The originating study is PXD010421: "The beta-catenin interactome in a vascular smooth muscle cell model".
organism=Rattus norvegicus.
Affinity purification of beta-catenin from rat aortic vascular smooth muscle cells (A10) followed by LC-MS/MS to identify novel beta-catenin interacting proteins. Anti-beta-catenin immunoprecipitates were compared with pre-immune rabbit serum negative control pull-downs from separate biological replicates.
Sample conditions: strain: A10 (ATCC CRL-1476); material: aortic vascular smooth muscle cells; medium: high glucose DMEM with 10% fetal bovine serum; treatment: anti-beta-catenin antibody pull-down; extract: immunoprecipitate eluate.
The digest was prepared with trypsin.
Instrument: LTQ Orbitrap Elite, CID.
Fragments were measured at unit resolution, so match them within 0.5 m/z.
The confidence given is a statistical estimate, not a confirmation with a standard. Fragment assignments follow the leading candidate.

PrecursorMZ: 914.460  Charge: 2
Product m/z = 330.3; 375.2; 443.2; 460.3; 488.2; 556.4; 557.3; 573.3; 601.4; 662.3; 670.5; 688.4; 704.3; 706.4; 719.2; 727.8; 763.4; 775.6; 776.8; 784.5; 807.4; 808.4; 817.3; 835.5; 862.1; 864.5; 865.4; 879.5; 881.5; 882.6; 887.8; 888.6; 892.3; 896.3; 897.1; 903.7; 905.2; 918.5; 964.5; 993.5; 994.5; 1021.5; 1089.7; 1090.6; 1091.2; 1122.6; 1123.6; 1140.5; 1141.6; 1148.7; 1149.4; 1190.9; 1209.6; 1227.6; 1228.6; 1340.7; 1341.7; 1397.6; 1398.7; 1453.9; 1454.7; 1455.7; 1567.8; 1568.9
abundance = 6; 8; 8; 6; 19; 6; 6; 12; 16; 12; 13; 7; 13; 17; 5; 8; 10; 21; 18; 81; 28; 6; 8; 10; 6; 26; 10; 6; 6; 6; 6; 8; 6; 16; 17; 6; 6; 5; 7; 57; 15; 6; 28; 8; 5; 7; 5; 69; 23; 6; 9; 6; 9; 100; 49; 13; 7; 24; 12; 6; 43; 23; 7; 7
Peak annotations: 375.2: y3+ +SLR | 662.3: y5+ +D[Carbamidomethyl]D | 763.4: y6+ +T | 864.5: y7+ +T | 993.5: y8+ +E | 1140.5: y9+ +F | 1227.6: y10+ +S | 1340.7: y11+ +L | 1397.6: y12+ +G | 1454.7: y13+ +G | 727.8: y13++ | 1567.8: y14+ +I | 784.5: y14++ | 488.2: b5+ | 601.4: b6+ +L | 688.4: b7+ +S | 835.5: b8+ +F | 964.5: b9+ +E | 1453.9: b13+ | 1122.6: y9-H2O+ | 1209.6: y10-H2O+ | 775.6: y14-H2O++ | 1148.7: b11-H2O+ | 460.3: a5+ | 573.3: a6+ | 865.4: y7+ 13C | 994.5: y8+ 13C | 1141.6: y9+ 13C | 1228.6: y10+ 13C | 1341.7: y11+ 13C | 1398.7: y12+ 13C | 1455.7: y13+ 13C | 1568.9: y14+ 13C
Peptide matches:
- LFIGGLSFETTD[Carbamidomethyl]DSLR	0.35
- LFIGGLSFETTDD[Carbamidomethyl]SLR	0.35
- LFIGGLSFE[Carbamidomethyl]TTDDSLR	0.05
- other	0.25
The doubt is over which residue is modified.